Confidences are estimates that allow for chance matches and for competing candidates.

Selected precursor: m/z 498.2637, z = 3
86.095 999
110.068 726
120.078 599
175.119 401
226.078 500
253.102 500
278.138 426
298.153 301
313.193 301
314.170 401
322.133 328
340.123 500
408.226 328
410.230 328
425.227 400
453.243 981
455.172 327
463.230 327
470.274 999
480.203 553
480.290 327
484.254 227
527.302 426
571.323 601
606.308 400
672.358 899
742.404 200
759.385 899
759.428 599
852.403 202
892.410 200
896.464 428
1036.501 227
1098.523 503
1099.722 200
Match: IPALSDHSTTPPTR
Estimated probability: 99%
PTMs: none
Molecular formula: C64H105N19O22
Theoretical neutral mass: 1491.7682 Da
Error: +0.7 ppm
Cleavages seen: 6 of 13
Residues whose order the peaks leave open: I1-A3, S5-D6, H7-T9, P11-T13
Peak labels: 86.095: imm(L/I) | 175.119: y1 | 453.243: y4-NH3 | 470.274: y4 | 571.323: y5 | 606.308: y11++ | 896.464: y8 | 1098.523: y10

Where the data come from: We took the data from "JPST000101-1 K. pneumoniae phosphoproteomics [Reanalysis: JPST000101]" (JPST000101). The specimen is from Klebsiella pneumoniae. Sample details: extract: phosphopeptide enrichment. Digest: trypsin. The experiment used TripleTOF 5600 as its mass spectrometer.